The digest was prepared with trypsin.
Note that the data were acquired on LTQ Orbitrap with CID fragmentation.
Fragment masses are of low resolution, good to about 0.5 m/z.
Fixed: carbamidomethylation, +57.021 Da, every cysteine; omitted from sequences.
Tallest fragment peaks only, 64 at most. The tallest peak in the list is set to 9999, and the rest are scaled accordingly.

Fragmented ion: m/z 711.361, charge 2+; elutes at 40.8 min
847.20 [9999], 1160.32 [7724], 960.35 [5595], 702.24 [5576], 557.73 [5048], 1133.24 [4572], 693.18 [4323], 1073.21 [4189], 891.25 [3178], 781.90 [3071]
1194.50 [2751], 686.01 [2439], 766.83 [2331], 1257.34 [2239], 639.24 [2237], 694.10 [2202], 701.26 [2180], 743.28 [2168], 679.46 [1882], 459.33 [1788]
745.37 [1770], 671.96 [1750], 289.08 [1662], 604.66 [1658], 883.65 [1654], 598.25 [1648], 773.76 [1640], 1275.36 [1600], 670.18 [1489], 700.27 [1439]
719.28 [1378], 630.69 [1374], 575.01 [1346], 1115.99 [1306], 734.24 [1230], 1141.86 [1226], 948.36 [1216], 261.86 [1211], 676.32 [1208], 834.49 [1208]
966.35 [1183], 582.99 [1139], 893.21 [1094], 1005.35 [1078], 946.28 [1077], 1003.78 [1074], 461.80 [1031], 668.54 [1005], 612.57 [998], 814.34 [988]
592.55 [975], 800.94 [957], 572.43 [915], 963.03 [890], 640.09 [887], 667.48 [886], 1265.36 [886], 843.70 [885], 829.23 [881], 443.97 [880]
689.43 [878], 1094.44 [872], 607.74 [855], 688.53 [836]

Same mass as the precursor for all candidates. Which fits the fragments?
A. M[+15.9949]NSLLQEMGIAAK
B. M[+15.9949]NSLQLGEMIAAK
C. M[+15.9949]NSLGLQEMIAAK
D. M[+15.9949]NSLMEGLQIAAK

Which one? A, M[+15.9949]NSLLQEMGIAAK.

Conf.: 0.99
What each peak is:
mz,ion
261.86,b2
289.08,y3
443.97,b4-H2O
459.33,y5
461.80,b4
575.01,b5
702.24,prec-H2O^2
719.28,y7
829.23,y8-H2O
847.20,y8
946.28,b8-NH3
960.35,y9
963.03,b8
1073.21,y10
1133.24,b10
1160.32,y11
1257.34,b12-H2O or y12-NH3
1275.36,b12